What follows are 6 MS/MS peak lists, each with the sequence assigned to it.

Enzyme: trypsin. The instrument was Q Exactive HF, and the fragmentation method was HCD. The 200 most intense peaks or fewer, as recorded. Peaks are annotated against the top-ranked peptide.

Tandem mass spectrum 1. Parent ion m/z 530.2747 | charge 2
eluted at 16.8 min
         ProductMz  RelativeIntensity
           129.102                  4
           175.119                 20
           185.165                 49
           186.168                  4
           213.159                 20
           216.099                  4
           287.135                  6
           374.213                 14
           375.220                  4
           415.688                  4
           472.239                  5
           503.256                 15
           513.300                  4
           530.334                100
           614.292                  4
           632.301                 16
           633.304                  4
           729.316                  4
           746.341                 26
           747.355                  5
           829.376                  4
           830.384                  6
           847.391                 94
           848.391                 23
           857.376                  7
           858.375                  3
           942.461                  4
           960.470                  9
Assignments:
ion	m/z
y1 +R	175.12
y3 +AQ	374.21
y4 +E	503.26
y5 +E	632.30
y6 +N	746.34
y7 +T	847.39
y8 +L	960.47
b2 +VL	213.16
y5-H2O	614.29
y6-NH3	729.32
y7-H2O	829.38
y7-NH3++	415.69
y8-H2O	942.46
a2	185.17
internal TN	216.10
a2 isotope	186.17
y3 isotope	375.22
y5 isotope	633.30
y7 isotope	848.39
Assignment: VLTNEEAQR
Probability: 0.99
Matched intensity: 70%
Cleavages seen: 7 of 8
Order not fixed by the main ion series: A7-Q8

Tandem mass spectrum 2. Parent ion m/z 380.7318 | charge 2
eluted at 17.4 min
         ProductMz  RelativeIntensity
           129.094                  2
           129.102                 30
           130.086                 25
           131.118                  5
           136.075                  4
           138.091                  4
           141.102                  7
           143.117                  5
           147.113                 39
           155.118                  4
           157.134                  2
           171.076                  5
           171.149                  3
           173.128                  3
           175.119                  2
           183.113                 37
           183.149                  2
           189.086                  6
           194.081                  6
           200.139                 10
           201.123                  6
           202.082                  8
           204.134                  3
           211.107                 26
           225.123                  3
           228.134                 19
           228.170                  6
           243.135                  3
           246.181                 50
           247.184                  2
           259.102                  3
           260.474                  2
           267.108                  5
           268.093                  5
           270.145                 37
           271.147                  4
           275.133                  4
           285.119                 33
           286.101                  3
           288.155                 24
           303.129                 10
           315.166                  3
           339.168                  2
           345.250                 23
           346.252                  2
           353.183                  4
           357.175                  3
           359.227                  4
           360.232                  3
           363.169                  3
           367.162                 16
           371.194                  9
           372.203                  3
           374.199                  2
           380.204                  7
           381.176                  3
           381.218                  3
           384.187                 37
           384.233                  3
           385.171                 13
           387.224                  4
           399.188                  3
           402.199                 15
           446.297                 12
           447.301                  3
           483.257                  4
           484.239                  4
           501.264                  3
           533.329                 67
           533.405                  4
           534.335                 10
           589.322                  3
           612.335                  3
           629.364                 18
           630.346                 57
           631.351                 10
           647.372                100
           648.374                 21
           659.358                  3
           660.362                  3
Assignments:
ion	m/z
y1 +K	147.11
y2 +V	246.18
y3 +V	345.25
y4 +T	446.30
y5 +S	533.33
y6 +N	647.37
b2 +LN	228.13
b3 +S	315.17
y1-H2O	129.10
y1-NH3	130.09
y2-H2O	228.17
y6-H2O	629.36
y6-NH3	630.35
b2-NH3	211.11
b4-NH3	399.19
a2	200.14
internal ST-H2O	171.08
internal TV-CO	173.13
internal TV-H2O	183.11
internal ST	189.09
internal TV	201.12
internal NS	202.08
internal STV-H2O	270.15
internal NST-H2O	285.12
internal STV	288.16
internal NST	303.13
internal STVV	387.22
internal NSTV	402.20
y2 isotope	247.18
internal STV-H2O isotope	271.15
y3 isotope	346.25
y4 isotope	447.30
y5 isotope	534.34
y6-NH3 isotope	631.35
y6 isotope	648.37
Assignment: LNSTVVK
Probability: 0.99
Matched intensity: 77%
Cleavages seen: 6 of 6
Order not fixed by the main ion series: none

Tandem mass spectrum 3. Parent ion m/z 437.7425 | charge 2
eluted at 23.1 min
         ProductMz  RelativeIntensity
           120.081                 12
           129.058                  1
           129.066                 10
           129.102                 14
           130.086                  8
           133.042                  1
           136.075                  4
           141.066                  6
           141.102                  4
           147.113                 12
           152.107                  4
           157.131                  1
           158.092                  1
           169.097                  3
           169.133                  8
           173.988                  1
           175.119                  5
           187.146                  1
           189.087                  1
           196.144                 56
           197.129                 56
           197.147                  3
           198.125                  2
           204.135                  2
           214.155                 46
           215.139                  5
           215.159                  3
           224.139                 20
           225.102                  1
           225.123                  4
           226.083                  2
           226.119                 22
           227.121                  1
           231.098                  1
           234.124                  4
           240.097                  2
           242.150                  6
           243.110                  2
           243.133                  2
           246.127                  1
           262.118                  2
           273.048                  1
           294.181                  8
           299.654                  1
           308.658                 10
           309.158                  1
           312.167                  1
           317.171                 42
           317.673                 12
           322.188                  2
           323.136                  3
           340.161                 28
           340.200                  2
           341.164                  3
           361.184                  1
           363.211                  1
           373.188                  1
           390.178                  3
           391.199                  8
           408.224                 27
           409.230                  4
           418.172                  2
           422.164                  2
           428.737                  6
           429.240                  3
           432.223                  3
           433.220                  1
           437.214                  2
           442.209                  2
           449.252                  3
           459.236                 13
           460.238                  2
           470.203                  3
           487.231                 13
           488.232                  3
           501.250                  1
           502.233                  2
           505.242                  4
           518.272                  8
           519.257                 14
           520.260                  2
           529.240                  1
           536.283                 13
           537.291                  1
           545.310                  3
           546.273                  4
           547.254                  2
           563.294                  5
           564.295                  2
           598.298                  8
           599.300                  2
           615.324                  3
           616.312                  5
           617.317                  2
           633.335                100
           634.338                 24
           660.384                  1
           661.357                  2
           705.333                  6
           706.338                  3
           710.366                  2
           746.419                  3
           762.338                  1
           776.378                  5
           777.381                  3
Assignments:
ion	m/z
y1 +K	147.11
y2 +F	294.18
y3 +N	408.22
y4 +Q	536.28
y5 +P	633.34
y5++	317.17
y6 +L	746.42
b2 +QL	242.15
y1-H2O	129.10
y1-NH3	130.09
y3-NH3	391.20
y4-H2O	518.27
y4-NH3	519.26
y5-NH3	616.31
y5-NH3++	308.66
b2-H2O	224.14
b2-NH3	225.12
b4-H2O	449.25
b5-H2O	563.29
b6-H2O	710.37
a2	214.16
precursor-H2O++	428.74
internal PQ-CO	198.13
internal PQ	226.12
internal NF-CO	234.12
internal QN	243.11
internal NF	262.12
internal PQN	340.16
internal QNF	390.18
internal PQNF	487.23
immonium F	120.08
a2 isotope	215.16
internal PQ isotope	227.12
y5-NH3++ isotope	309.16
y5++ isotope	317.67
internal PQN isotope	341.16
y3 isotope	409.23
precursor-H2O++ isotope	429.24
internal PQNF isotope	488.23
y4-NH3 isotope	520.26
y4 isotope	537.29
b5-H2O isotope	564.30
y5-NH3 isotope	617.32
y5 isotope	634.34
Assignment: QLPQNFK
Probability: 0.99
Matched intensity: 65%
Cleavages seen: 6 of 6
Order not fixed by the main ion series: none

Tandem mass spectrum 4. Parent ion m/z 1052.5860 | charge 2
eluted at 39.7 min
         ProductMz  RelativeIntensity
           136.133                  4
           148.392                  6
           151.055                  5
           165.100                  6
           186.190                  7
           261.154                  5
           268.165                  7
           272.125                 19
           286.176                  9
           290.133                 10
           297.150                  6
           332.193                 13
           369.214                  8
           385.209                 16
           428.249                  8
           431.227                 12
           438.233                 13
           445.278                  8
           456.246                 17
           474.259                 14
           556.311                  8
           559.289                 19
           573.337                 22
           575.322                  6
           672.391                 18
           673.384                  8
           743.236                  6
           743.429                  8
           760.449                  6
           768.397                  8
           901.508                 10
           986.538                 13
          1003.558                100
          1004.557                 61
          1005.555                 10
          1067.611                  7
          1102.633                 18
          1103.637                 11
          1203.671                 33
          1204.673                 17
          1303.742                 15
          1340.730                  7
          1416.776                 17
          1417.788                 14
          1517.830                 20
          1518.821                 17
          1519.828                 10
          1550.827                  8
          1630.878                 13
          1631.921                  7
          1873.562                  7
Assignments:
ion	m/z
y2 +NK	261.15
y3 +A	332.19
y4 +I	445.28
y5 +Q	573.34
y6 +V	672.39
y7 +A	743.43
y9 +PY	1003.56
y10 +V	1102.63
y11 +T	1203.67
y13 +NV	1416.78
y14 +T	1517.83
b3 +TST	290.13
b5 +LA	474.26
b9	901.51
y4-NH3	428.25
y5-NH3	556.31
y9-NH3	986.54
b3-H2O	272.13
b4-H2O	385.21
b5-H2O	456.25
internal TLA-H2O	268.17
internal TLA	286.18
internal VPYA	431.23
internal PYAVQ	559.29
y9 isotope	1004.56
y9 2nd isotope	1005.56
y10 isotope	1103.64
y11 isotope	1204.67
y13 isotope	1417.79
y14 isotope	1518.82
y14 2nd isotope	1519.83
Assignment: TSTLALTNVTVPYAVQIANK
Probability: 0.99
Matched intensity: 79%
Cleavages seen: 13 of 19
Order not fixed by the main ion series: T1-T3, L4-A5, N8-V9, P12-Y13, N19-K20

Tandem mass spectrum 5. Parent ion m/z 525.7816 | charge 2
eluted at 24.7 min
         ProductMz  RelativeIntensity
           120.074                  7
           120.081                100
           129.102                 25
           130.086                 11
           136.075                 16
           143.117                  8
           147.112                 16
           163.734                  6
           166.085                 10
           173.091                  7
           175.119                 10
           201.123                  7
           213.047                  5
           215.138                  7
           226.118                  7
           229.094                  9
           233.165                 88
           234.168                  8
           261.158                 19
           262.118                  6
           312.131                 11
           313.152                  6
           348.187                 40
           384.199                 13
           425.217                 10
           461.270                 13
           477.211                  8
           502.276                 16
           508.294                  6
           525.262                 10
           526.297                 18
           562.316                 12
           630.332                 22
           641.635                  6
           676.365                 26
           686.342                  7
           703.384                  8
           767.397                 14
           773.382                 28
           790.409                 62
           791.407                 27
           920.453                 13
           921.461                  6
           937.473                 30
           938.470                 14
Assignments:
ion	m/z
y1 +K	147.11
y3 +SN	348.19
y4 +I	461.27
y5 +T	562.32
y6 +N	676.37
y8 +FN	937.47
b2 +LF	261.16
b6	703.38
b7 +S	790.41
y1-H2O	129.10
y1-NH3	130.09
y8-NH3	920.45
b6-NH3	686.34
b7-NH3	773.38
a2	233.17
internal IS	201.12
internal TI	215.14
internal NN	229.09
internal FN	262.12
internal FNNT	477.21
immonium F	120.08
a2 isotope	234.17
b7 isotope	791.41
y8-NH3 isotope	921.46
y8 isotope	938.47
Assignment: LFNNTISNK
Probability: 0.99
Matched intensity: 74%
Cleavages seen: 8 of 8
Order not fixed by the main ion series: none

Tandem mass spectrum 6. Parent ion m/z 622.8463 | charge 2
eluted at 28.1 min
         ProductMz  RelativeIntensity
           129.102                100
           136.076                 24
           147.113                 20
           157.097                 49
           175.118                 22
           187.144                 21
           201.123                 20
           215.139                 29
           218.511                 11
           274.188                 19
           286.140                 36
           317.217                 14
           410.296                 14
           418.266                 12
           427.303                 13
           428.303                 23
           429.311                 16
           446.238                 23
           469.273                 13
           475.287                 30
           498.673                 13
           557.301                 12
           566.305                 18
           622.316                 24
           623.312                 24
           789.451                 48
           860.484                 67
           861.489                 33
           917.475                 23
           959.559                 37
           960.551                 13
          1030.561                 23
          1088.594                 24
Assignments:
ion	m/z
y1 +K	147.11
y3 +GL	317.22
y4 +T	418.27
y5 +G	475.29
y8 +SNL	789.45
y9 +A	860.48
y10 +V	959.56
y11 +E	1088.59
b2 +GV	157.10
b3 +E	286.14
a2	129.10
y9 isotope	861.49
Assignment: GVEVASNLGTGLK
Probability: 0.99
Matched intensity: 54%
Cleavages seen: 8 of 12
Order not fixed by the main ion series: G1-V2, S6-L8, G11-L12